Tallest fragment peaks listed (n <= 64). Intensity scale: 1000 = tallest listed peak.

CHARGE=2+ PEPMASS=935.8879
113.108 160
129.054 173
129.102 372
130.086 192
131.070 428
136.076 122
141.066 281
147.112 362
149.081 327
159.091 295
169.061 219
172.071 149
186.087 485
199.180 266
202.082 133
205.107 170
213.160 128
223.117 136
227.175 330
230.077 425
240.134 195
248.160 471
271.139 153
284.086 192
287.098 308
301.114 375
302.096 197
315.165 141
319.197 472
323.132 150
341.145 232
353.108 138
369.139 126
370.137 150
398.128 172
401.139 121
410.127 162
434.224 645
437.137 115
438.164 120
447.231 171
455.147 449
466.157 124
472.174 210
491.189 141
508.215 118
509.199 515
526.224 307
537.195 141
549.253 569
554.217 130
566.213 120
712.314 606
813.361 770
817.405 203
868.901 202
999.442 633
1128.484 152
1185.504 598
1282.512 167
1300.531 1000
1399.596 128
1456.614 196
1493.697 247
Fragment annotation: 129.10 = y(1)-H2O+, 130.09 = y(1)-NH3+, 136.08 = immonium Y, 147.11 = y(1)+, 159.09 = immonium W, 169.06 = b(2)-NH3+, 172.07 = NG internal, 186.09 = b(2)+, 202.08 = ND-CO internal, 230.08 = ND internal, 248.16 = y(2)+, 271.14 = NGV internal, 284.09 = b(3)-NH3+, 287.10 = DNG internal, 301.11 = b(3)+, 302.10 = DGE internal, 319.20 = y(3)+, 398.13 = b(4)-NH3+, 401.14 = NDNG internal, 434.22 = y(4)+, 455.15 = b(5)-NH3+, 472.17 = b(5)+, 549.25 = y(5)+, 554.22 = b(6)-NH3+, 712.31 = y(6)+, 813.36 = y(7)+, 999.44 = y(8)+, 1128.48 = y(9)+, 1185.50 = y(10)+, 1282.51 = y(11)-H2O+, 1300.53 = y(11)+, 1399.60 = y(12)+, 1456.61 = y(13)+
Suggested sequence: ANDNGVDGEWTYDDATK, 99%
Modifications: none
Precursor mass error: -2.2 ppm
Intensity explained: 65%
Bond coverage: 15 of 16
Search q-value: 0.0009
Source protein: Immunoglobulin G-binding protein G (spg, P06654)
Position in protein: 260-276
Observed mass: 1869.761 Da
Stretches of unproven order: A1-N2

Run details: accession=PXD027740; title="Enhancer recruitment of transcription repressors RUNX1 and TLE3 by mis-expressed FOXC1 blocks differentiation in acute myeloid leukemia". Organism: Homo sapiens. Conditions of this sample: clinical group: acute myeloid leukemia; treatment: FOXC1 antibody pull-down; extract: RIME immunoprecipitate. Protease for the digest: trypsin. Instrument and fragmentation method: Q Exactive, HCD.